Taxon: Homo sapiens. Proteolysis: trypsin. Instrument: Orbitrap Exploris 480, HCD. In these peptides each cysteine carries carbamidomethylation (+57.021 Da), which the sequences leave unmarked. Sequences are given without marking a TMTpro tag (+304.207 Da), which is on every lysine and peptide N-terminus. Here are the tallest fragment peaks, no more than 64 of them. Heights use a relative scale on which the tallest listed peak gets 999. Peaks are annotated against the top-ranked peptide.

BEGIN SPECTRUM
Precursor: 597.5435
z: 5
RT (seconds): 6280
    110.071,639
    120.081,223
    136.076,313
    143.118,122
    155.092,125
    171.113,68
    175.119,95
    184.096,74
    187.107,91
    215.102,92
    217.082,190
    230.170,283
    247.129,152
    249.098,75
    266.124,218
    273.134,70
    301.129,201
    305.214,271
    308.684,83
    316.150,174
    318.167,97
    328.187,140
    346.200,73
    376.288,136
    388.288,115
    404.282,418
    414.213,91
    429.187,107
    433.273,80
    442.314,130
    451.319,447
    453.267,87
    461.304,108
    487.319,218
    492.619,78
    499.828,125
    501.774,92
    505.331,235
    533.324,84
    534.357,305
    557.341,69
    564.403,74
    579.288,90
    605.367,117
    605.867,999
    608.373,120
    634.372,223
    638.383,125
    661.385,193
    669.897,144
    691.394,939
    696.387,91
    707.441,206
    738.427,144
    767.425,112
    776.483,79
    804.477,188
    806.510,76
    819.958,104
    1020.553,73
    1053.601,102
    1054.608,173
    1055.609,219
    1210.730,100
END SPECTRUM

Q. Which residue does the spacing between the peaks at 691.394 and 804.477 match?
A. Measured gap 113.083 versus residue mass 113.084: a match to leucine or isoleucine (L/I).

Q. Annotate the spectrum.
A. 605.867 y5(2+), 691.394 b4, 110.071 Imm-H, 451.319 y1, 404.282 b1, 136.076 Imm-Y, 305.214 tag ion, 505.331 b2, 634.372 b3, 266.124 int HQ, 487.319 b2-18, 301.129 int YH, 661.385 y6-17(2+), 217.082 int TD, 804.477 b5, 316.150 int TDV, 738.427 y7(2+), 669.897 y6(2+), 328.187 int DVI, 376.288 a1, 442.314 y2(2+), 499.828 y3(2+), 143.118 int GL-28, 429.187 int YHQ, 819.958 y8(2+), 1210.730 y5, 215.102 int DV, 414.213 int LYH, 187.107 int DV-28, 776.483 a5, 492.619 y7(3+), 1020.553 b7, 273.134 int YH-28, 557.341 y4(2+), 171.113 int GL

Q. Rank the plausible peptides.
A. VTEGLTDVILYHQPDDKK (very strong, 99%)

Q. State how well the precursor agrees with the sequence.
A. The computed m/z is 597.5442; the error is therefore -1.2 ppm.